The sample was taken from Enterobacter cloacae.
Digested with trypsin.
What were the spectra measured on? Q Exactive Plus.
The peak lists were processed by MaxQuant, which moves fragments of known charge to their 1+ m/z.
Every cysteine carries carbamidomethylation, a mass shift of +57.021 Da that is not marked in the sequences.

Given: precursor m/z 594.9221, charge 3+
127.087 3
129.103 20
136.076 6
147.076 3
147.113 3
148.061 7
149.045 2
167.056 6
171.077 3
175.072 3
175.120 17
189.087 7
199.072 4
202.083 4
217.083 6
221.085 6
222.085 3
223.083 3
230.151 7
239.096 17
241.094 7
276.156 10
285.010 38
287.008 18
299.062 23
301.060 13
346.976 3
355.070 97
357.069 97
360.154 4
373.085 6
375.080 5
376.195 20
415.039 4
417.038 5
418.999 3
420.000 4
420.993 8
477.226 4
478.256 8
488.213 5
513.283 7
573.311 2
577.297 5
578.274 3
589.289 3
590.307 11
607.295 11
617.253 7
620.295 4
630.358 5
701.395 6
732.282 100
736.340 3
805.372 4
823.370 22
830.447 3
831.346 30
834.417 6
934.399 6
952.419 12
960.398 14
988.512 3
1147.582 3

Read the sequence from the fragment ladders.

For precursor m/z 594.9221 and charge 3+: neutral mass 1781.744 Da.

y ions in order from the C-terminus, measured from water plus a proton (19.018):
y1 148.061: +129.043 = E
y2 276.156: +128.095 = K
y4 478.256: +202.100 = maybe T + T
y5 607.295: +129.039 = E
y6 736.340: +129.045 = E
y7 823.370: +87.030 = S
y8 952.419: +129.049 = E
The last y ion falls 830.33 short of MH+, which corresponds to unidentified residues

b ions read from the N-terminal end; the starting point is a proton (1.007):
b? 488.213: +487.206 = unidentified residues
b? 617.253: +129.040 = E
b? 732.282: +115.029 = D
b? 831.346: +99.064 = V
b? 960.398: +129.052 = E

The steps fix <487.206>EDVESEE<202.100>KE, where a mass stands for residues that they leave open.

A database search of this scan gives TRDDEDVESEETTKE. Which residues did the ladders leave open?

The gap of 487.206 is TRDD, calculated 487.203.
The gap of 202.100 is TT, calculated 202.095.
The whole peptide comes to 1781.744 Da, against 1781.744 measured.

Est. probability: 0.99
Annotated peaks:
148.061 y1
276.156 y2
360.154 y6-NH3++
478.256 y4
488.213 b4
589.289 y5-H2O
607.295 y5
617.253 b5
732.282 b6
736.340 y6
823.370 y7
831.346 b7
934.399 y8-H2O
952.419 y8
960.398 b8